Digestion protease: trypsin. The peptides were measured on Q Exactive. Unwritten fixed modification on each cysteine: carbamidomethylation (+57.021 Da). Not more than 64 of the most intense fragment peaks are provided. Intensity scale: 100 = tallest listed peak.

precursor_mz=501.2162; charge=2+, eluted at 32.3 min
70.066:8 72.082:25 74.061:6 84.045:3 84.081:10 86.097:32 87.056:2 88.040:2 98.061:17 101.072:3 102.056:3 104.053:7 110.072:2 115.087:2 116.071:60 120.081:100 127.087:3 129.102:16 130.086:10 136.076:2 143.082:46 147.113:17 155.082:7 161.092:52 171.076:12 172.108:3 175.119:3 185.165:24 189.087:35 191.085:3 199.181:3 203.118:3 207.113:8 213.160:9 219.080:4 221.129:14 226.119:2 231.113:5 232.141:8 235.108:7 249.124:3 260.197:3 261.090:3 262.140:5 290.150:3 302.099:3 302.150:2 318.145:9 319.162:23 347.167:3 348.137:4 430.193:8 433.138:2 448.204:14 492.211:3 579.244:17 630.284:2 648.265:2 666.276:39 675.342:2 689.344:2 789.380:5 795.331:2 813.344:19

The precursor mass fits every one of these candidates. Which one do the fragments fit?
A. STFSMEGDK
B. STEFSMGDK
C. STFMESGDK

Candidate A.

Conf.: 99%
Assigned peaks:
m/z 147.113: y1
m/z 262.140: y2
m/z 319.162: y3
m/z 448.204: y4
m/z 579.244: y5
m/z 666.276: y6
m/z 813.344: y7
m/z 189.087: b2
m/z 129.102: y1-H2O
m/z 130.086: y1-NH3
m/z 430.193: y4-H2O
m/z 648.265: y6-H2O
m/z 795.331: y7-H2O
m/z 171.076: b2-H2O
m/z 318.145: b3-H2O
m/z 161.092: a2
m/z 492.211: precursor-H2O++
m/z 191.085: internal SM-CO
m/z 207.113: internal FS-CO
m/z 219.080: internal SM
m/z 221.129: internal TF-CO
m/z 231.113: internal TF-H2O
m/z 235.108: internal FS
m/z 249.124: internal TF
m/z 261.090: internal ME
m/z 302.099: internal EGD
m/z 433.138: internal MEGD
m/z 74.061: imm T
m/z 84.045: imm E-H2O
m/z 84.081: imm K-NH3
m/z 88.040: imm D
m/z 102.056: imm E
m/z 104.053: imm M
m/z 120.081: imm F